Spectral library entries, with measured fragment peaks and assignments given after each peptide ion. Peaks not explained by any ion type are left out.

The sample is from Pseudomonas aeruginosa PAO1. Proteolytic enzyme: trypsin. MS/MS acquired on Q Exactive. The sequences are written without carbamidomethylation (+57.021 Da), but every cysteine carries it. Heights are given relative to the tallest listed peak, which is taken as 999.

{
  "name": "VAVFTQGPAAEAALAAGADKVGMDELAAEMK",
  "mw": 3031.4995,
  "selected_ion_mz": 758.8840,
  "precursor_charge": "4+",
  "mzs": [1094.4875, 818.3896, 853.9073, 157.1336, 782.8737, 226.1185, 171.1123, 478.2329, 1193.5596, 278.1528, 270.1812, 1213.6235, 185.1286, 607.3101, 910.9474, 549.2681, 389.1863, 662.3503, 703.3748, 244.1295, 906.4267, 201.0866, 1071.5421, 417.2490, 981.4857, 791.3933, 942.5009, 871.4684, 910.4531, 1143.5862, 407.1965, 661.3266, 646.3555, 754.3661, 1142.5858, 272.1244, 945.9695],
  "intensities": [999, 694, 680, 544, 544, 539, 500, 431, 427, 389, 364, 360, 327, 290, 274, 273, 271, 250, 249, 239, 237, 227, 223, 218, 203, 201, 195, 192, 188, 183, 181, 181, 179, 174, 167, 110, 105],
  "ion": ["y10", "y16++", "y17++", "int. AL-CO", "y15++", "int. GPA", "b2", "y4", "y11", "y2", "b3", "b13", "int. AL", "y18+++", "y18++ iso1", "y5", "y3-H2O", "y6", "b7", "int. DK", "y8", "int. AE", "b11", "b4", "y20++", "y7", "b10", "b9", "y18++", "b12 iso1", "y3", "y12++", "b6", "y14++", "b12", "int. AAE", "y19++"]
}
Reliability: confident